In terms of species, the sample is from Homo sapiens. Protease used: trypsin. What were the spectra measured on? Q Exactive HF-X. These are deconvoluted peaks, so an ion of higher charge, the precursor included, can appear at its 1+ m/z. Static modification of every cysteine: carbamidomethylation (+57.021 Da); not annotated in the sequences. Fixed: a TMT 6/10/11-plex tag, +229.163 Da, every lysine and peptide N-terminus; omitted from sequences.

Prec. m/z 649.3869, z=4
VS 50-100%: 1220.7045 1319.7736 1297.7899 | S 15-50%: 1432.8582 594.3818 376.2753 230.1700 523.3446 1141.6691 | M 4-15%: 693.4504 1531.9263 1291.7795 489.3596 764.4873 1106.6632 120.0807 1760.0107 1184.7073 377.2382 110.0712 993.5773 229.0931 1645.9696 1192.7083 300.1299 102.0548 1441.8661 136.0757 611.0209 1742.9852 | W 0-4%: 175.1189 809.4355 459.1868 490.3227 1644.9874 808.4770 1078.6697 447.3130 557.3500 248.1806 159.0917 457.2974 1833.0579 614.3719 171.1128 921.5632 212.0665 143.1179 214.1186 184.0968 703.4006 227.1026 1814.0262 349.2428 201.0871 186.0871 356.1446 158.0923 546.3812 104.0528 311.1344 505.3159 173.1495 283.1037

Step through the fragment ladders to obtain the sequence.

A precursor at m/z 649.3869 with charge 4+ means a neutral mass of 2593.518 Da.

From the C-terminus, the y series, with water plus one proton (19.018) as its origin:
y1 376.2753: +357.2575 = K(+229.16)
y2 523.3446: +147.0693 = F
y3 594.3818: +71.0372 = A
y4 693.4504: +99.0686 = V
y5 764.4873: +71.0369 = A
Beyond the last y ion, up to the whole peptide (MH+): 1830.04 = residues left unassigned

b-ion series, N-terminus onward, starting at 1.007 (a proton):
b? 993.5773: +992.5700 = residues left unassigned
b? 1106.6632: +113.0859 = L/I
b? 1220.7045: +114.0413 = N
b? 1319.7736: +99.0691 = V
b? 1432.8582: +113.0846 = L/I
b? 1531.9263: +99.0681 = V
b? 1645.9696: +114.0433 = N
b? 1760.0107: +114.0411 = N

Given the precursor mass, the b ion at 1760.0107 and the y ion at 764.4873 break bonds that are 71.04 apart: A

Sequence with mass gaps: (992.5700 Da)LNVLVNNAAVAFK. L is written for L/I.

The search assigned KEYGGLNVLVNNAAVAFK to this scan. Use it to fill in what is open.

992.5700 Da is (+229.16)-K(+229.16)EYGG, whose residues add up to 992.570.
The peptide's calculated mass is 2593.520 Da.

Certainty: almost certain, 99%
Ion assignments: 376.2753 -> y1, 523.3446 -> y2, 594.3818 -> y3, 693.4504 -> y4, 764.4873 -> y5, 993.5773 -> b5, 1106.6632 -> b6, 1220.7045 -> b7, 1319.7736 -> b8, 1432.8582 -> b9, 1531.9263 -> b10, 1645.9696 -> b11, 1760.0107 -> b12, 1742.9852 -> b12-NH3, 1814.0262 -> b13-NH3, 1078.6697 -> a6, 1192.7083 -> a7, 1291.7795 -> a8, 143.1179 -> internal-GL-CO, 158.0923 -> internal-NA-CO, 171.1128 -> internal-GL, 186.0871 -> internal-NA, 214.1186 -> internal-NV, 229.0931 -> internal-NN, 300.1299 -> internal-NNA, 102.0548 -> immonium E, 120.0807 -> immonium F, 136.0757 -> immonium Y, 230.1700 -> intact tag